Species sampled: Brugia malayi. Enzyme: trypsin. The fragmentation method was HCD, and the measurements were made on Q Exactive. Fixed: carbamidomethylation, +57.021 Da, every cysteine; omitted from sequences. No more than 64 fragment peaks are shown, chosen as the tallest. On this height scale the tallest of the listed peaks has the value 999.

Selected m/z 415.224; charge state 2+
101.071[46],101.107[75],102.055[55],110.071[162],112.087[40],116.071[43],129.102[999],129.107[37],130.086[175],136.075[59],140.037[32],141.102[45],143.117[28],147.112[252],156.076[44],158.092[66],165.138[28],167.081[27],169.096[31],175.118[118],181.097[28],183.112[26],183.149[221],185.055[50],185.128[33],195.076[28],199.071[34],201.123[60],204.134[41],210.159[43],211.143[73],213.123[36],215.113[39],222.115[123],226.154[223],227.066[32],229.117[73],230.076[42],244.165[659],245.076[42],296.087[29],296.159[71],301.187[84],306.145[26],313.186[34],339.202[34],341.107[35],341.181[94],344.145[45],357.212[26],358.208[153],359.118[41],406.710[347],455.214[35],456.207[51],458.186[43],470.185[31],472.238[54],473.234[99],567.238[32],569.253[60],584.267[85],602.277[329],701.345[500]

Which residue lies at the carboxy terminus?
Residue: lysine (K).

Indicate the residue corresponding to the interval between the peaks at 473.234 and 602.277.
Gap: 129.043 | Match: glutamate (E) | Residue mass: 129.043

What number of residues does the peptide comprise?
A total of 7 residues.

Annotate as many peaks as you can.
- 147.112: y1
- 244.165: y2
- 358.208: y3
- 473.234: y4
- 602.277: y5
- 701.345: y6
- 357.212: b3
- 472.238: b4
- 129.102: y1-H2O
- 130.086: y1-NH3
- 226.154: y2-H2O
- 341.181: y3-NH3
- 456.207: y4-NH3
- 584.267: y5-H2O
- 210.159: b2-H2O
- 211.143: b2-NH3
- 339.202: b3-H2O
- 455.214: b4-NH3
- 569.253: b5-NH3
- 101.107: a1
- 406.710: prec-NH3^2+
- 201.123: int(VE-CO)
- 227.066: int(ED-H2O)
- 229.117: int(VE)
- 230.076: int(DN)
- 245.076: int(ED)
- 341.107: int(EDN-H2O)
- 344.145: int(VED)
- 359.118: int(EDN)
- 458.186: int(VEDN)
- 102.055: imm. E

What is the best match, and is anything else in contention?
KVEDNPK
Est. probability: 0.99

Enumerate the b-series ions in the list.
b3 and b4.

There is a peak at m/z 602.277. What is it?
The m/z 602.277 peak is y5, meaning the last 5 residues (EDNPK), charge 1+.

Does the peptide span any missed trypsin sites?
Number missed: 1, directly after K1.

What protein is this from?
Elongation factor 1-alpha (Bm5195, A0A1I9G191), residues 386 to 392; the same sequence is also encoded elsewhere (other genes: 1).